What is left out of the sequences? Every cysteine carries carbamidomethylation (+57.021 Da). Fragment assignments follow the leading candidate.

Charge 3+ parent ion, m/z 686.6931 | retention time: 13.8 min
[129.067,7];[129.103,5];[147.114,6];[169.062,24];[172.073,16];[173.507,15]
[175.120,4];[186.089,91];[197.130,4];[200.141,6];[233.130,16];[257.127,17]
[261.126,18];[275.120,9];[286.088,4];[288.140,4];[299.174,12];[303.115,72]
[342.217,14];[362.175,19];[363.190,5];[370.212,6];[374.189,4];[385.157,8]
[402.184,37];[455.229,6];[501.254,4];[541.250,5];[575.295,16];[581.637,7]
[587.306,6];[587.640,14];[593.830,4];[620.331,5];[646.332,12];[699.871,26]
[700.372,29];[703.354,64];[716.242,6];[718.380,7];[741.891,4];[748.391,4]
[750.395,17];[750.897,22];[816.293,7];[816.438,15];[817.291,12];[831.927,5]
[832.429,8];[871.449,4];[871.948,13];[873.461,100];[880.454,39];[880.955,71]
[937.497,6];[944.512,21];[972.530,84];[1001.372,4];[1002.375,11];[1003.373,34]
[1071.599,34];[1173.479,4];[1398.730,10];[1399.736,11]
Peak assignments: y1 147.114 | y3 363.190 | y6 620.331 | y7 748.391 | y9 944.512 | y11++ 593.830 | y13 1398.730 | y13++ 699.871 | y14++ 750.395 | y15++ 831.927 | y16++ 880.454 | y16+++ 587.306 | b2 186.089 | b3 299.174 | y1-H2O 129.103 | y16-H2O++ 871.449 | y16-NH3++ 871.948 | b2-NH3 169.062 | internal PYT 362.175 | internal PDNK 455.229 | y13++ M+1 700.372 | y14++ M+1 750.897 | y15++ M+1 832.429 | y16++ M+1 880.955 | y13 M+1 1399.736
Top candidate: GQIPYTPDNKPVQGSISEK
How sure: confident, 99%
Alternative assignments: none in contention
Modified residues: none; Theoretical neutral mass: 2057.0429 Da; Share of listed intensity explained: 40%; Backbone bonds with an ion: 11 of 18; Protein match: Protein MMF1, mitochondrial (MMF1, P40185); Location: 50-68; Protein's organism: Saccharomyces cerevisiae; Neutral mass: 2057.057 Da; Specificity: one end was not made by the enzyme; Stretches of unproven order: G1-Q2, P7-D8, N9-K10, P11-V12, G14-I16, S17-E18

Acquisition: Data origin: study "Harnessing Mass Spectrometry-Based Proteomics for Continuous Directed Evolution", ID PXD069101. The sample was obtained from Saccharomyces cerevisiae. Recorded for this sample: method: nano C18 LC, Orbitrap Fusion DDA, label-free. Proteolysis: trypsin. The peptide ions were fragmented by HCD.